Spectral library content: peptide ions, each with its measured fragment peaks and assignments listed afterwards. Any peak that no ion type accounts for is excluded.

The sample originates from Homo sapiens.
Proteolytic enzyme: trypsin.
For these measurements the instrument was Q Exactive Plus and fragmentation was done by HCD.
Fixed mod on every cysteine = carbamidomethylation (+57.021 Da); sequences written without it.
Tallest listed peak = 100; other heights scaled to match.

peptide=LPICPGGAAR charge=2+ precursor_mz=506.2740
129.07	2	GA internal
133.04	9	immonium C(cam)
175.12	11	y1
183.15	61	a2
211.14	51	b2
246.13	4	IC-CO internal
264.65	5	y6(2+)
274.12	6	IC internal
283.14	2	PGGA internal
306.22	4	b3-H2O
324.23	6	b3
344.66	16	y7(2+)
371.17	28	PIC internal
431.23	7	y5
449.73	42	y9(2+)
456.26	3	a4
484.26	6	b4
511.26	4	y6-NH3
528.29	100	y6
688.32	77	y7
801.40	40	y8
898.45	12	y9
Conf.: 99%